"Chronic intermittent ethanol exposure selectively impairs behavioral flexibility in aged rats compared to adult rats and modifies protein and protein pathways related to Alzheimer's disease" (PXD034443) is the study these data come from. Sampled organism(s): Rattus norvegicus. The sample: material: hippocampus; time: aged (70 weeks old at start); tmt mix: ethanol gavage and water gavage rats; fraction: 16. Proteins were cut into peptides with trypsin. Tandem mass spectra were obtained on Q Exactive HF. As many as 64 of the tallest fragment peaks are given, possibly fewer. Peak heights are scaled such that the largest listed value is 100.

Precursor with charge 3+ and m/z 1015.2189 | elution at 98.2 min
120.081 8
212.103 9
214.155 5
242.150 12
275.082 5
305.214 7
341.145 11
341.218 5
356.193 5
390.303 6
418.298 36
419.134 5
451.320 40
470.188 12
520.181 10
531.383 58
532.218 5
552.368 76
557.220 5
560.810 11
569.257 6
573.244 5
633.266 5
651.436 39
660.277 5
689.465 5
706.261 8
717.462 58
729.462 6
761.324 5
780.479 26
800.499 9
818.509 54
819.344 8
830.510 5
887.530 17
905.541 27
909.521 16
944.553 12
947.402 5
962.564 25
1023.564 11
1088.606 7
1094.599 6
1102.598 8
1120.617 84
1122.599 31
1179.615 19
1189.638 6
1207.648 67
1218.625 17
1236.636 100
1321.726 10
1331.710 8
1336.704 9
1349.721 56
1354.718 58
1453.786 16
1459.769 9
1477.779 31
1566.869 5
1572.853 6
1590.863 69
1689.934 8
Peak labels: 120.081 is imm. F; 212.103 is int. PN; 214.155 is int. LQ-CO; 242.150 is int. LQ; 275.082 is int. GC[Carbamidomethyl]G; 305.214 is tag ion; 341.145 is int. PNE; 341.218 is int. QLV; 356.193 is int. GGLQ; 390.303 is a1; 418.298 is b1; 451.320 is y1; 470.188 is int. PNEE; 531.383 is b2; 552.368 is y2; 560.810 is y7++; 569.257 is int. PNEEV; 651.436 is y3; 689.465 is a3; 717.462 is b3; 780.479 is y4; 800.499 is b4-H2O; 818.509 is b4; 887.530 is b5-H2O; 905.541 is b5; 909.521 is y5; 944.553 is b6-H2O; 962.564 is b6; 1023.564 is y6; 1094.599 is a7; 1102.598 is y7-H2O; 1120.617 is y7; 1122.599 is b7; 1179.615 is b8; 1189.638 is y8-H2O; 1207.648 is y8; 1218.625 is b9-H2O; 1236.636 is b9; 1321.726 is a10; 1331.710 is b10-H2O; 1336.704 is y9-H2O; 1349.721 is b10; 1354.718 is y9; 1453.786 is y10; 1459.769 is b11-H2O; 1477.779 is b11; 1566.869 is y11; 1572.853 is b12-H2O; 1590.863 is b12; 1689.934 is b13
Possible sequences:
1. [TMTpro]-IIWTSGC[Carbamidomethyl]GGLQLVFSPNEEVTK[TMTpro]: 0.99
Chemical formula: C125[13C]14H221N29[15N]4O40S
Monoisotopic mass: 3042.6345 Da
Error: +0.1 ppm
Explained intensity: 94%
From protein: ubiquitinyl hydrolase 1 (Usp9x, A0A0G2K2C7)
Residues: 1250-1271
Taxon: Rattus norvegicus
Measured neutral mass: 3042.635 Da